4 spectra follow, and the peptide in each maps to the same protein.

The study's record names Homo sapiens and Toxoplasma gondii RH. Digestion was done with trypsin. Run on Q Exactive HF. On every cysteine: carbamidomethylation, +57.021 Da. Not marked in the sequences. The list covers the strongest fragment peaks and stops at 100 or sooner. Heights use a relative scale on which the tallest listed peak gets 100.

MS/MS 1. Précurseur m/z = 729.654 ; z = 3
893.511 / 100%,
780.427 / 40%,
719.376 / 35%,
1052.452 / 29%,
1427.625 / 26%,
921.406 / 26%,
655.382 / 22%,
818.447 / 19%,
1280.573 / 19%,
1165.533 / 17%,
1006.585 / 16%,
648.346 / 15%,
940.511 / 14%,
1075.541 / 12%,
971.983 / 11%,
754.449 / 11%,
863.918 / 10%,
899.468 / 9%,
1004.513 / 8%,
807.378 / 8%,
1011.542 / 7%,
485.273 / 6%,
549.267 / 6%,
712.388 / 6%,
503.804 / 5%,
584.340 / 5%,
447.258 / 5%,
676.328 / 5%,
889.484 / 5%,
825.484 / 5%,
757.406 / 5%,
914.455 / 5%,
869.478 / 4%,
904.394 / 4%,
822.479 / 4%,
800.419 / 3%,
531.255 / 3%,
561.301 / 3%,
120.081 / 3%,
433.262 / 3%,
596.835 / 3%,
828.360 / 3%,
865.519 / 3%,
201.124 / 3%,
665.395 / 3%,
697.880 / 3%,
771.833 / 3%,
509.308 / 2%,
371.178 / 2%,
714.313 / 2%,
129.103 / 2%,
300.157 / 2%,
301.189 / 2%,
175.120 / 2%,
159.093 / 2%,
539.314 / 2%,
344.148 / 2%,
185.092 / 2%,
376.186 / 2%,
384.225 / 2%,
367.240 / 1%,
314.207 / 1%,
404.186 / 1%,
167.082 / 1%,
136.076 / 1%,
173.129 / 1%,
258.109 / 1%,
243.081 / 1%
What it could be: {"EMGVDDIFDLMNMDEKER": "99%"}
Marked peaks: 120.081 is imm F, 175.120 is y_1, 243.081 is b_2-H2O, 344.148 is internal DDI, 376.186 is internal DIF, 404.186 is y_6++, 561.301 is y_4, 676.328 is y_5, 714.313 is y_11++, 807.378 is y_6, 828.360 is y_13++, 904.394 is y_7-NH3, 921.406 is y_7, 1052.452 is y_8, 1165.533 is y_9, 1280.573 is y_10, 1427.625 is y_11

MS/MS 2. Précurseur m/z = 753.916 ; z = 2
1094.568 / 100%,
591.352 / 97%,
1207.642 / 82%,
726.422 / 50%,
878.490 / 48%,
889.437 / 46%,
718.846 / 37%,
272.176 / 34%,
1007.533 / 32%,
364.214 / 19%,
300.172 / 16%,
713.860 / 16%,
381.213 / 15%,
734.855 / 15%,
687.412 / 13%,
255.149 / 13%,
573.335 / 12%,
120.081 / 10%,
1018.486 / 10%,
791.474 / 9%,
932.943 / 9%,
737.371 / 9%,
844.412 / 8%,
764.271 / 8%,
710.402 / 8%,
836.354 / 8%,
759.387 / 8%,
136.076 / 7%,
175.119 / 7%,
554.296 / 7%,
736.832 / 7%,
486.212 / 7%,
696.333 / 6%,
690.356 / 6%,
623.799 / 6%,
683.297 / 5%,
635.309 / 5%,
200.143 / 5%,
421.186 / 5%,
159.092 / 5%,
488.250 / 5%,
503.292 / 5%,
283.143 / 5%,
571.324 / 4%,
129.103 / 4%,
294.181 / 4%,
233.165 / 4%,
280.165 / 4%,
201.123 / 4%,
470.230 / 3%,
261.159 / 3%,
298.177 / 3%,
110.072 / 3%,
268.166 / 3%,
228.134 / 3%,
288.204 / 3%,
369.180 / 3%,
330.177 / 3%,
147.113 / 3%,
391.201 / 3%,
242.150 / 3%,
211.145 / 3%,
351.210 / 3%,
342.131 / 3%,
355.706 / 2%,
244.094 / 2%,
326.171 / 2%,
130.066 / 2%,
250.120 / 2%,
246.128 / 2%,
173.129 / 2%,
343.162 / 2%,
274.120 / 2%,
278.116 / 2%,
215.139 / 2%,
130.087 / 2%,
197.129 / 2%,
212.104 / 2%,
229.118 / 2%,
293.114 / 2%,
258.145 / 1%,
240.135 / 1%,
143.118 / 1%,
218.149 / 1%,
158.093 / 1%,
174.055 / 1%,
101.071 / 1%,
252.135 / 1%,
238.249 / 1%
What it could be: {"WLLSESSLPISFK": "99%"}
Marked peaks: 120.081 is imm F, 129.103 is y_1-H2O, 130.087 is y_1-NH3, 147.113 is y_1, 159.092 is imm W, 173.129 is internal LS-CO, 201.123 is internal LS, 211.145 is internal LP, 272.176 is a_2, 280.165 is internal SLP-H2O, 294.181 is y_2, 298.177 is internal SLP, 300.172 is b_2, 381.213 is y_3, 573.335 is y_5-H2O, 591.352 is y_5, 687.412 is y_6-NH3, 791.474 is y_7, 878.490 is y_8, 1007.533 is y_9, 1094.568 is y_10, 1207.642 is y_11

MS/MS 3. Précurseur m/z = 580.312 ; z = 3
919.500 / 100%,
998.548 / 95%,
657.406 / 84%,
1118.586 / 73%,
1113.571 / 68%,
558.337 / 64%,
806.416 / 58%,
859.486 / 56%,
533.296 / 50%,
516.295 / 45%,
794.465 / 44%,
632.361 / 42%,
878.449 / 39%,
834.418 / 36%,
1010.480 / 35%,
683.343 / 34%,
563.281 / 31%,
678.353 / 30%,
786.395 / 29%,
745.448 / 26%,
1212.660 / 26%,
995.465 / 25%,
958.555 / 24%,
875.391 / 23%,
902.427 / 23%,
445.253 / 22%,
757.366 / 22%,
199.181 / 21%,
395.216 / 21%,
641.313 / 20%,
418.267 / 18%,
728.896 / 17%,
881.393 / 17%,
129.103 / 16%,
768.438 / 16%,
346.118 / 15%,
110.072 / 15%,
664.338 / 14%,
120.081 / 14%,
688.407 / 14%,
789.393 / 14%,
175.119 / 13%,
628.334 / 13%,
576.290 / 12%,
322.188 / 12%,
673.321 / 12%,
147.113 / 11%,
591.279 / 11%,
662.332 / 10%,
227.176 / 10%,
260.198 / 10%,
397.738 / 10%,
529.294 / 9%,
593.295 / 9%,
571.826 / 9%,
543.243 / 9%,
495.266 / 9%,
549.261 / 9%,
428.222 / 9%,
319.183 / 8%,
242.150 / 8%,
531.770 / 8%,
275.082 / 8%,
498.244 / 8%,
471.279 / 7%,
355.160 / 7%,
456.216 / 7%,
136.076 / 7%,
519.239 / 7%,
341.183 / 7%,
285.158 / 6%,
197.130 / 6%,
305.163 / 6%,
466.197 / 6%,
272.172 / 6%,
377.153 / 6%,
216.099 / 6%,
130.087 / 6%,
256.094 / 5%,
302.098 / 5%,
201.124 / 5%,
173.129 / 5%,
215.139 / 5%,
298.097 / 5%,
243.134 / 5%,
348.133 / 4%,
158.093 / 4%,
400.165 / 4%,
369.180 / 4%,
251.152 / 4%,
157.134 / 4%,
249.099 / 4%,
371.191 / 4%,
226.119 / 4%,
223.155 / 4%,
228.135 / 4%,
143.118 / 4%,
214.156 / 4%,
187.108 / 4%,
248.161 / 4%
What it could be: {"LLEQHCVNLVDSALK": "99%"}
Marked peaks: 110.072 is imm H, 129.103 is y_1-H2O, 130.087 is y_1-NH3, 147.113 is y_1, 199.181 is a_2, 201.124 is y_4-NH3++, 227.176 is b_2, 260.198 is y_2, 371.191 is internal LEQ, 418.267 is y_4, 533.296 is y_5, 628.334 is y_11++, 632.361 is y_6, 745.448 is y_7, 859.486 is y_8, 958.555 is y_9, 1118.586 is y_10
Another precursor seems to contribute: ICNAVSPDKDVDGFHVINVGR [z=4] - 175.119 is y_1, 445.253 is y_4, 558.337 is y_5, 657.406 is y_6, 794.465 is y_7, 1212.660 is y_11

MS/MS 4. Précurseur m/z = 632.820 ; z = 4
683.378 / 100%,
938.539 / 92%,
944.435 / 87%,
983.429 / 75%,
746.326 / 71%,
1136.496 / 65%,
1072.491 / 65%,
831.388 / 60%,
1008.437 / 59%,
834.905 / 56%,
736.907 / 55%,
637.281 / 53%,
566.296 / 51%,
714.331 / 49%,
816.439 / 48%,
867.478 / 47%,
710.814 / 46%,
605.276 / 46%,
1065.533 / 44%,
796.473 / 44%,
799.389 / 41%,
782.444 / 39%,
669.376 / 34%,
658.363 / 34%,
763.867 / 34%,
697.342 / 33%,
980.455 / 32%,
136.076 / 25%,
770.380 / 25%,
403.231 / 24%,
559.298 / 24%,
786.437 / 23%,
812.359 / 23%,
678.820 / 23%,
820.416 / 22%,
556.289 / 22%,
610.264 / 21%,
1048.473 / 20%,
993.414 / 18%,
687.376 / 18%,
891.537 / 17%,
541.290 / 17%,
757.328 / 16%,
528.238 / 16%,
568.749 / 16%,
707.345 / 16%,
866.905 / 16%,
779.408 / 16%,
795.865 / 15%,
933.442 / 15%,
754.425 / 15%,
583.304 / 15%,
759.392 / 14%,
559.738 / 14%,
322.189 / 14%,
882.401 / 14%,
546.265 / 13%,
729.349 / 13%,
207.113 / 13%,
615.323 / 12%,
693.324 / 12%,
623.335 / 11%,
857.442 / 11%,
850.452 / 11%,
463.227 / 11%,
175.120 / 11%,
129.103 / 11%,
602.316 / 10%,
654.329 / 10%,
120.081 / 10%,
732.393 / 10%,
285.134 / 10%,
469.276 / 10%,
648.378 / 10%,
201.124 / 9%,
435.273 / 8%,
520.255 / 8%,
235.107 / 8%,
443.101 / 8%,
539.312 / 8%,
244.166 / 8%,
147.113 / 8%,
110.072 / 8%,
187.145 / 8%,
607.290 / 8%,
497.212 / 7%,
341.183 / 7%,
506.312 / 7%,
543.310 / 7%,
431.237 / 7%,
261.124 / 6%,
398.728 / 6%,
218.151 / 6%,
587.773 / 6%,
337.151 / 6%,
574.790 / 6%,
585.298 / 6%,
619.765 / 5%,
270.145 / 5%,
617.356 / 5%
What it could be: {"KPTAAVDLAAVAFHQGGHFM[Oxidation]SNSR": "99%"}
Marked peaks: 110.072 is imm H, 120.081 is imm F, 175.120 is y_1, 270.145 is internal PTA, 341.183 is internal PTAA, 398.728 is b_8++, 463.227 is y_4, 469.276 is b_5, 546.265 is y_5-CH4SO, 559.738 is y_10-H2O++, 568.749 is y_10++, 610.264 is y_5, 637.281 is y_11++, 678.820 is y_12-CH4SO++, 683.378 is b_7, 710.814 is y_12++, 714.331 is y_13-CH4SO++, 746.326 is y_13++, 757.328 is y_6, 763.867 is y_14-CH4SO++, 795.865 is y_14++, 799.389 is y_15-CH4SO++, 831.388 is y_15++, 834.905 is y_16-CH4SO++, 866.905 is y_16++, 938.539 is b_10, 944.435 is y_9-CH4SO, 1008.437 is y_9, 1072.491 is y_10-CH4SO, 1136.496 is y_10

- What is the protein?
  Putative activating signal cointegrator 1 complex subunit 3 family 1 ASCC3L1 (BN1205_063760, A0A125YK31, Toxoplasma gondii).